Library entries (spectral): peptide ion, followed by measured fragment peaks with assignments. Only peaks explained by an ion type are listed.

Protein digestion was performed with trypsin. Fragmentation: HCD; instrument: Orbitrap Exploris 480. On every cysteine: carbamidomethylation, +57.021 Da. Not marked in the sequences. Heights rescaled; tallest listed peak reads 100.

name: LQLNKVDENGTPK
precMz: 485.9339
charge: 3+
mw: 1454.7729
mz: [129.10, 102.06, 663.34, 607.83, 147.11, 244.17, 242.15, 101.07, 859.41, 760.34, 551.28, 671.86, 130.09, 599.31, 225.12, 494.26, 662.84, 645.32, 516.27, 598.82, 214.15]
ab: [100.0, 62.1, 45.5, 38.7, 31.8, 31.1, 29.2, 27.8, 27.4, 19.8, 14.6, 13.2, 11.3, 10.7, 10.4, 9.6, 9.3, 8.4, 7.8, 6.3, 6.3]
ion: ["y1-H2O", "imm. E", "y12-NH3++", "y11++", "y1", "y2", "b2", "imm. Q", "y8", "y7", "y10++", "y12++", "y1-NH3", "y11-NH3++", "b2-NH3", "y9++", "y12-H2O++", "y6", "y5", "y11-H2O++", "a2"]
Match confidence: very high